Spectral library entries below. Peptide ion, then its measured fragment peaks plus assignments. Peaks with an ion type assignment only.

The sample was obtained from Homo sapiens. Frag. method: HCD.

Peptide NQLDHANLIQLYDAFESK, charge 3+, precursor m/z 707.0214
120.081;1064 "immonium F"
129.103;1060 "y1-18"
136.076;1842 "immonium Y"
147.114;1159 "y1"
226.083;604 "b2-17"
234.146;1378 "y2"
243.111;1058 "b2"
345.178;642 "y3-18"
363.189;957 "y3"
397.184;1260 "b7^2+"
445.217;906 "b8-17^2+"
453.728;1674 "b8^2+"
501.758;551 "b9-17^2+"
510.260;1778 "y4"
541.762;1129 "y9-18^2+"
581.296;2154 "y5"
679.317;927 "b6"
696.321;3383 "y6"
793.362;3375 "b7"
859.385;5854 "y7"
878.453;1055 "a8"
889.420;1522 "b8-17"
906.447;10000 "b8"
972.472;3863 "y8"
1002.506;659 "b9-17"
1019.533;3308 "b9"
1082.527;882 "y9-18"
1083.509;2847 "y9-17"
1100.528;3541 "y9"
1147.587;1117 "b10"
ID confidence: confident

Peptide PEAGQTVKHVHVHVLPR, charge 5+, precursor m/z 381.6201
110.072;4272 "immonium H"
175.120;2605 "y1"
199.109;1832 "a2"
209.141;1550 "int(HV-28)"
227.103;1824 "b2"
237.136;2134 "int(HV)"
254.162;516 "y2-18"
255.146;1061 "y2-17"
272.173;10000 "y2"
286.510;673 "y7^3+"
298.141;1041 "b3"
311.197;1781 "y5^2+"
355.163;587 "b4"
360.731;962 "y6^2+"
378.017;565 "p-18^5+"
378.217;797 "p-17^5+"
385.257;4800 "y3"
407.916;691 "y10^3+"
429.261;1536 "y7^2+"
474.255;2708 "b13^3+"
478.796;841 "y8^2+"
484.326;4072 "y4"
507.278;516 "b14^3+"
536.317;626 "y14^3+"
547.326;1495 "y9^2+"
592.816;556 "b11^2+"
621.387;2290 "y5"
642.350;744 "b12^2+"
720.456;911 "y6"
857.514;787 "y7"
ID confidence: confident

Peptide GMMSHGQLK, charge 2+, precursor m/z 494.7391
110.072;1902 "immonium H"
129.103;3096 "y1-18"
130.087;1885 "y1-17"
147.113;3027 "y1"
161.075;5396 "a2"
186.088;1121 "int(GQ)"
189.069;3640 "b2"
191.086;312 "int(MS-28)"
195.088;490 "int(HG)"
219.080;919 "int(MS)"
225.098;883 "int(SH)"
260.197;2054 "y2"
291.672;1932 "y5^2+"
320.111;359 "b3"
323.146;902 "int(HGQ)"
335.187;1703 "y6^2+"
370.245;397 "y3-18"
371.227;430 "y3-17"
400.708;4348 "y7^2+"
410.179;1385 "int(SHGQ)"
436.228;833 "int(HGQL)"
445.277;5488 "y4"
466.229;1478 "y8^2+"
526.192;353 "b5-18"
544.199;544 "b5"
582.335;4570 "y5"
669.369;10000 "y6"
729.277;2048 "b7"
782.400;939 "y7-18"
800.408;7739 "y7"
814.368;344 "a8"
842.366;1387 "b8"
ID confidence: confident

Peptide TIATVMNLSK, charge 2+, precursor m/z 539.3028
104.053;165 "immonium M"
129.102;849 "y1-18"
130.087;326 "y1-17"
145.097;188 "int(AT-28)"
147.113;591 "y1"
157.134;201 "int(IA-28)"
173.092;252 "int(AT)"
173.128;355 "int(TV-28)"
185.128;211 "int(IA)"
187.144;10000 "a2"
197.129;217 "b2-18"
201.124;381 "int(TV)"
215.139;1836 "b2"
228.134;261 "int(NL)"
234.145;494 "y2"
246.091;411 "int(MN)"
254.150;682 "int(ATV-18)"
272.162;246 "int(ATV)"
286.178;195 "b3"
345.161;352 "int(VMN)"
347.229;359 "y3"
359.176;244 "int(MNL)"
446.207;229 "int(TVMN)"
461.270;659 "y4"
592.313;924 "y5"
691.381;412 "y6"
792.428;620 "y7"
845.458;278 "y8-18"
863.468;2137 "y8"
ID confidence: confident